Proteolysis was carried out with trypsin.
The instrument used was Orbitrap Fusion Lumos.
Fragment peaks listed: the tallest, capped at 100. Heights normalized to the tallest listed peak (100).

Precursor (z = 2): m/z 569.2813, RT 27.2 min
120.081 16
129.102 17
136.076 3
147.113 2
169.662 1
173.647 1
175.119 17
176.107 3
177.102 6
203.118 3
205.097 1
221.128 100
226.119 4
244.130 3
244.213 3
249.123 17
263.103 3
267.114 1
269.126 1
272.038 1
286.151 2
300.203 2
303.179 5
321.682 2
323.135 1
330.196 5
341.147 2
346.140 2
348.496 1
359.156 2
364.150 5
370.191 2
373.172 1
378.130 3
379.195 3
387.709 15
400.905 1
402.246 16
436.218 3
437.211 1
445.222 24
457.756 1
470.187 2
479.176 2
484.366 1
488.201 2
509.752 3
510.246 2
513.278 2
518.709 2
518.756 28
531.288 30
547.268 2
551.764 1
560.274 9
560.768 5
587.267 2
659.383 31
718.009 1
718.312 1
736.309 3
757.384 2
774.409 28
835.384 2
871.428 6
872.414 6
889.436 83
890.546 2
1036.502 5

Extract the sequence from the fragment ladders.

The neutral mass calculated from the precursor m/z 569.2813 and charge 2+ is 1136.548 Da.

y series, read from the C-terminus, starting from water plus a proton (19.018):
y1 175.119: +156.101 = R
y2 303.179: +128.060 = Q
y3 402.246: +99.067 = V
y4 531.288: +129.042 = E
y5 659.383: +128.095 = K
y6 774.409: +115.026 = D
y7 889.436: +115.027 = D
y8 1036.502: +147.066 = F
From: last y ion; to: whole peptide (MH+); difference: 101.05 = T

The b ladder begins at 1.007 (a proton) and is read from the N-terminus:
b2 249.123: +248.116 = a gap consistent with F + T
b3 364.150: +115.027 = D
b4 479.176: +115.026 = D
b6 736.309: +257.133 = a gap consistent with A + W, or E + K, or R + T
b7 835.384: +99.075 = V
Taking water and the last b ion from MH+ leaves 284.16 = a gap consistent with Q + R

The peptide that matches is TFDDKEVQR, with a calculated mass of 1136.546 Da.

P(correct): 0.99
Identified fragments:
| m/z | ion |
|---|---|
| 120.081 | immonium F |
| 175.119 | y(1) |
| 221.128 | a(2) |
| 244.130 | internal-DK |
| 249.123 | b(2) |
| 263.103 | internal-FD |
| 286.151 | y(2)-NH3 |
| 303.179 | y(2) |
| 321.682 | y(5)-NH3(2+) |
| 330.196 | y(5)(2+) |
| 346.140 | b(3)-H2O |
| 359.156 | internal-DDK |
| 364.150 | b(3) |
| 373.172 | internal-DKE |
| 378.130 | internal-FDD |
| 379.195 | y(6)-NH3(2+) |
| 387.709 | y(6)(2+) |
| 402.246 | y(3) |
| 436.218 | y(7)-H2O(2+) |
| 445.222 | y(7)(2+) |
| 479.176 | b(4) |
| 488.201 | internal-DDKE |
| 509.752 | y(8)-H2O(2+) |
| 510.246 | y(8)-NH3(2+) |
| 513.278 | y(4)-H2O |
| 518.756 | y(8)(2+) |
| 531.288 | y(4) |
| 560.274 | precursor-H2O(2+) |
| 560.768 | precursor-NH3(2+) |
| 659.383 | y(5) |
| 736.309 | b(6) |
| 757.384 | y(6)-NH3 |
| 774.409 | y(6) |
| 835.384 | b(7) |
| 871.428 | y(7)-H2O |
| 872.414 | y(7)-NH3 |
| 889.436 | y(7) |
| 1036.502 | y(8) |